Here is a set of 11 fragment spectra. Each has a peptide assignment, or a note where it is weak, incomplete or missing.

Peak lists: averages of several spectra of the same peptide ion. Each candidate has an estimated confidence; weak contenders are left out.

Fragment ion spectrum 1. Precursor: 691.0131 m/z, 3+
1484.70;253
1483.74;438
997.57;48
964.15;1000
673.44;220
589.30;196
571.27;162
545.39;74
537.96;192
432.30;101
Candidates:
1. (+144.10)-VSLTEPPEEEIDPC(+57.02)RR	uncertain
Peaks accounted for: 537.96 [y8²⁺] | 545.39 [b4] | 571.27 [y4-NH3] | 997.57 [b8] | 1483.74 [b12] | 1484.70 [b12 M+1]

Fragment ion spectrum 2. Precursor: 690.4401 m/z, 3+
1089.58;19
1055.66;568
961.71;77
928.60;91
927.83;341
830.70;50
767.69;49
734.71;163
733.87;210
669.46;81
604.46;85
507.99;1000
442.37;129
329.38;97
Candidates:
1. (+144.10)-AILNSVK(+144.10)PELLQALK(+144.10)	probable
Residues the ladder does not order: N4-K7, P8-L11, Q12-K15
Peaks accounted for: 329.38 [b2] | 442.37 [b3] | 507.99 [b7²⁺] | 733.87 [b11²⁺] | 927.83 [y14²⁺] | 1055.66 [y8]

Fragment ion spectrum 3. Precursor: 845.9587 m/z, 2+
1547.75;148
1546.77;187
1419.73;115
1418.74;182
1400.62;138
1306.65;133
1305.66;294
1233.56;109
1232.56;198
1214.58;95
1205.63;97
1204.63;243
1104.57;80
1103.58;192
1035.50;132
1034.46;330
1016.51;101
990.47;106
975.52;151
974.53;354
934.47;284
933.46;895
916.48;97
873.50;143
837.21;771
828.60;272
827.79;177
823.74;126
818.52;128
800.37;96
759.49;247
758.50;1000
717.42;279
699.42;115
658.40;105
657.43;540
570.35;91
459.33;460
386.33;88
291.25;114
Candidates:
1. (+144.10)-QITTETDTPTPAK(+144.10)	secure
Residues the ladder does not order: P9-T10, P11-A12
Peaks accounted for: 291.25 [y1] | 386.33 [b2] | 459.33 [y3 or a3] | 570.35 [b4-H2O] | 657.43 [y5] | 658.40 [y5 M+1] | 699.42 [b5-H2O] | 717.42 [b5] | 758.50 [y6] | 759.49 [y6 M+1] | 800.37 [b6-H2O] | 818.52 [b6] | 837.21 [p-H2O²⁺] | 873.50 [y7] | 916.48 [b7-NH3] | 933.46 [b7] | 934.47 [b7 M+1] | 974.53 [y8] | 975.52 [y8 M+1] | 1016.51 [b8-H2O] | 1034.46 [b8] | 1035.50 [b8 M+1] | 1103.58 [y9] | 1104.57 [y9 M+1] | 1204.63 [y10] | 1205.63 [y10 M+1] | 1214.58 [b10-H2O] | 1232.56 [b10] | 1233.56 [b10 M+1] | 1305.66 [y11] | 1306.65 [y11 M+1] | 1400.62 [b12] | 1418.74 [y12] | 1419.73 [y12 M+1]

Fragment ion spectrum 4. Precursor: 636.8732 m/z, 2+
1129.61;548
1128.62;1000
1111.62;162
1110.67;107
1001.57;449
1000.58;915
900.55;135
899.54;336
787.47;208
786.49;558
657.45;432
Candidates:
1. (+144.10)-QTIEANLALR	probable
Residues the ladder does not order: A5-R10
Peaks accounted for: 657.45 [y6] | 786.49 [y7] | 787.47 [y7 M+1] | 899.54 [y8] | 900.55 [y8 M+1] | 1000.58 [y9] | 1001.57 [y9 M+1]

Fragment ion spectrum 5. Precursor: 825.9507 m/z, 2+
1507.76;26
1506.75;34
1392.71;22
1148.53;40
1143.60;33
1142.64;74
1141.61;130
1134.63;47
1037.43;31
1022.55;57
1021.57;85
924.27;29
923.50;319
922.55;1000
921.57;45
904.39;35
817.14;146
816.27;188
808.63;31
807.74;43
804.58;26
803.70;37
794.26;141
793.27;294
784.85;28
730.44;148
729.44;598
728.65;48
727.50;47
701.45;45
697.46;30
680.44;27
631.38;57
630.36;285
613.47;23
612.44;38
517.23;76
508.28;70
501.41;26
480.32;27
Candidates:
1. (+144.10)-NEELVPGATFTGK(+144.10)	probable
Residues the ladder does not order: P6-A8, T9-K13
Peaks accounted for: 517.23 [b3] | 612.44 [b4-H2O] | 630.36 [b4] | 631.38 [b4 M+1] | 680.44 [y5-NH3] | 697.46 [y5] | 701.45 [a5] | 729.44 [b5] | 730.44 [b5 M+1] | 922.55 [y8] | 923.50 [y8 M+1] | 1021.57 [y9] | 1022.55 [y9 M+1] | 1134.63 [y10] | 1392.71 [y12]

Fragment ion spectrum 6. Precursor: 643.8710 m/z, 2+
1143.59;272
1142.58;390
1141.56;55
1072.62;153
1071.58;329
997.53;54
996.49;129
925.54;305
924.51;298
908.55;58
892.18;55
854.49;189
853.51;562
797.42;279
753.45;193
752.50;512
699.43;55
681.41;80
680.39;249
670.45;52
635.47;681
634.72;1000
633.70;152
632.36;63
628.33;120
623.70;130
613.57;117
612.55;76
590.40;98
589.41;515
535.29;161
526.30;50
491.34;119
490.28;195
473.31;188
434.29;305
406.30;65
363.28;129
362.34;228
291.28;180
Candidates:
1. (+144.10)-AFATYVQAK(+144.10)	secure
Residues the ladder does not order: none
Peaks accounted for: 291.28 [y1] | 362.34 [y2] | 363.28 [b2] | 406.30 [a3] | 434.29 [b3] | 473.31 [y3-NH3] | 490.28 [y3] | 535.29 [b4] | 589.41 [y4] | 590.40 [y4 M+1] | 634.72 [p-H2O²⁺] | 670.45 [a5] | 680.39 [b5-H2O] | 681.41 [b5-H2O M+1] | 752.50 [y5] | 753.45 [y5 M+1] | 797.42 [b6] | 853.51 [y6] | 854.49 [y6 M+1] | 908.55 [b7-NH3] | 924.51 [y7] | 925.54 [b7] | 996.49 [b8] | 997.53 [b8 M+1] | 1071.58 [y8] | 1072.62 [y8 M+1]

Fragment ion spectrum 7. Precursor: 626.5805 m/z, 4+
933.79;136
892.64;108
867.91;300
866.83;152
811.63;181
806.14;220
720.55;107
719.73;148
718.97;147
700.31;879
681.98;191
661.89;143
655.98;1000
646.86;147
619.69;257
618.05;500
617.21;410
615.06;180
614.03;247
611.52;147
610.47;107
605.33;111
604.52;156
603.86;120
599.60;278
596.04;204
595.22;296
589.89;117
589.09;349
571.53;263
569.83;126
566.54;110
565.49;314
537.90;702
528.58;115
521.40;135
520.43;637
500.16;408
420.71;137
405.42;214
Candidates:
1. (+144.10)-TADGDEGGK(+144.10)HQ(+0.98)LITATVN(+0.98)GGK(+144.10)	probable
Residues the ladder does not order: T1-D5, E6-T16, G19-K21
Peaks accounted for: 405.42 [y3] | 520.43 [y4] | 521.40 [y4 M+1] | 604.52 [b5] | 619.69 [y5] | 892.64 [y8 or b15²⁺]

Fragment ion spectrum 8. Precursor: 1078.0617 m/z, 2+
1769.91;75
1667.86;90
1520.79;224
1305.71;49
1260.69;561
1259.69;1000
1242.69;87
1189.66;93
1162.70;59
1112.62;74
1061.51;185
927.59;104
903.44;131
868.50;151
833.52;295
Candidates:
1. (+144.10)-EITFNFPTIDK(+144.10)LDGQE	probable
Residues the ladder does not order: E1-T3, N5-F6, I9-D10, K11-E16
Peaks accounted for: 833.52 [y6] | 868.50 [a6] | 1061.51 [y8] | 1162.70 [y9] | 1189.66 [b9-H2O] | 1242.69 [y10-NH3] | 1259.69 [y10] | 1260.69 [y10 M+1] | 1305.71 [b10-NH3] | 1520.79 [y12] | 1667.86 [y13]

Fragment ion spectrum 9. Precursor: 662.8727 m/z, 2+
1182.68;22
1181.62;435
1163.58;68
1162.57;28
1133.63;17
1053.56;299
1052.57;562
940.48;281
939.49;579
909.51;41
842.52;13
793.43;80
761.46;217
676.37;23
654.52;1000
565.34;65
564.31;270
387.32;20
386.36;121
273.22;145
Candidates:
1. (+144.10)-QIFVEFLER	probable
Residues the ladder does not order: F3-E5, F6-R9
Peaks accounted for: 273.22 [b1] | 386.36 [b2] | 387.32 [b2 M+1] | 564.31 [y4] | 565.34 [y4 M+1] | 676.37 [y5-NH3] | 761.46 [b5] | 939.49 [y7] | 940.48 [y7 M+1] | 1052.57 [y8] | 1053.56 [y8 M+1] | 1133.63 [b8-NH3]

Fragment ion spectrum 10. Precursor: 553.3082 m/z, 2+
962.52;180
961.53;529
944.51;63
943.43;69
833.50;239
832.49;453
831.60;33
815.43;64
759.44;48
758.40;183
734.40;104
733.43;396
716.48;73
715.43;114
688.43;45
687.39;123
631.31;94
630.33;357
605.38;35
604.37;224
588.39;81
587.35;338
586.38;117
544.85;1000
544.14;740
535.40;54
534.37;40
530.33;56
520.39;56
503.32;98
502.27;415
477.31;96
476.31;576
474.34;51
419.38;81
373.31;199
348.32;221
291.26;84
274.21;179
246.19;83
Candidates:
1. (+144.10)-EVEQGAGK(+144.10)	secure
Residues the ladder does not order: none
Peaks accounted for: 246.19 [a1] | 274.21 [b1] | 291.26 [y1] | 348.32 [y2] | 373.31 [b2] | 419.38 [y3] | 474.34 [a3] | 476.31 [y4] | 477.31 [y4 M+1] | 502.27 [b3] | 503.32 [b3 M+1] | 544.14 [p-H2O²⁺] | 586.38 [y5-H2O] | 587.35 [y5-NH3] | 588.39 [y5-NH3 M+1] | 604.37 [y5] | 605.38 [y5 M+1] | 630.33 [b4] | 631.31 [b4 M+1] | 687.39 [b5] | 688.43 [b5 M+1] | 715.43 [y6-H2O] | 733.43 [y6] | 734.40 [y6 M+1] | 758.40 [b6] | 759.44 [b6 M+1] | 832.49 [y7] | 833.50 [y7 M+1]

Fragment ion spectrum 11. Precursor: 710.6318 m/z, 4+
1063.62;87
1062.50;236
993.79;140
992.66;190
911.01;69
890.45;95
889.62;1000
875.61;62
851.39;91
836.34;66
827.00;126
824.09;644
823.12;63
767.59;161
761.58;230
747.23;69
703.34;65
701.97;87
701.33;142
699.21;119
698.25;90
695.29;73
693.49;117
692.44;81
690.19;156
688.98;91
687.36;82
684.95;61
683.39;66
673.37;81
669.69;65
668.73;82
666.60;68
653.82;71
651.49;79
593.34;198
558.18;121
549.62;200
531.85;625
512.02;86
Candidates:
1. (+144.10)-LVAYHEAGHALVGALMPEYDPVAK(+144.10)	probable
Residues the ladder does not order: L1-V12, G13-M16, P17-E18, P21-V22, A23-K24
Peaks accounted for: 531.85 [y8²⁺] | 558.18 [y4] | 673.37 [y5] | 703.34 [b12²⁺] | 761.58 [b20³⁺] | 767.59 [y13²⁺ or b14²⁺] | 824.09 [y14²⁺ or b15²⁺] | 827.00 [b22³⁺] | 836.34 [y6] | 889.62 [b16²⁺] | 1062.50 [y8] | 1063.62 [y8 M+1]

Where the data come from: Organism(s): Arabidopsis thaliana. Fragmentation | CID. Fragment tolerance: 0.5 m/z.